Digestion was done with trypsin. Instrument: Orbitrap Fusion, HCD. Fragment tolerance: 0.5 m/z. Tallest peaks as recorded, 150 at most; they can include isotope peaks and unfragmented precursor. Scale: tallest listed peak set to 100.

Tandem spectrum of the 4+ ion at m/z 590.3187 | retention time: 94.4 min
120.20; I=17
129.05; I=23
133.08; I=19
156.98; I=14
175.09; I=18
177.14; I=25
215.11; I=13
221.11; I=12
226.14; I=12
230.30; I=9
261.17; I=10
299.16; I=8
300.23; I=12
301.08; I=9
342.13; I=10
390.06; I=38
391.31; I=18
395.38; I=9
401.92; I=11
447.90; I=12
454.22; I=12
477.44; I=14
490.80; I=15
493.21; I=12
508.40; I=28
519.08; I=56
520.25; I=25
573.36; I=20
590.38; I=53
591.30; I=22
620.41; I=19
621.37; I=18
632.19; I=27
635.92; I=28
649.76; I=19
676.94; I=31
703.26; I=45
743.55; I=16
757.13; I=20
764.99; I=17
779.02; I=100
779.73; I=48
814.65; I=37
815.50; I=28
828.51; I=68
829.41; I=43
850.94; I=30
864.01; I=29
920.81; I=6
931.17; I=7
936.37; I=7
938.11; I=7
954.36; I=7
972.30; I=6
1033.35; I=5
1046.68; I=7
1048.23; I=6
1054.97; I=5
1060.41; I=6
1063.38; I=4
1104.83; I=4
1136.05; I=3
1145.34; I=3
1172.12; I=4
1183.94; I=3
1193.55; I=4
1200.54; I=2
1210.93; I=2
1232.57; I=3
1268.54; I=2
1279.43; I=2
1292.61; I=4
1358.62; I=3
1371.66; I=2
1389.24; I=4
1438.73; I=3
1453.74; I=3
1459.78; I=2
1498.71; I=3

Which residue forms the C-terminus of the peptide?
Arginine (R)

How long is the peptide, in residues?
Residues: 20.

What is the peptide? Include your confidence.
- VDDLRDRIQQLFGVALESQR, almost certain

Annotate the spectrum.
mz,ion
175.09,y1+ +R
390.06,y3+ +SQ
519.08,y4+ +E
632.19,y5+ +L
703.26,y6+ +A
401.92,y7++ +V
215.11,b2+ +VD
300.23,b5++ +DLR
620.41,b10++
676.94,b11++ +L
779.02,b13++ +FG
828.51,b14++ +V
864.01,b15++ +A
156.98,y1-H2O+
1358.62,y12-NH3+
1063.38,y18-H2O++
120.20,Imm-F
520.25,y4+ iso1

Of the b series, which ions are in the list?
b2, b5, b10, b11, b13, b14 and b15.

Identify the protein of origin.
E3 ubiquitin-protein ligase UHRF1 (uhrf1, B6CHA3), residues 25 to 44; the same sequence is also encoded elsewhere (other genes: 2).

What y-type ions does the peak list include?
y1, y3, y4, y5, y6 and y7.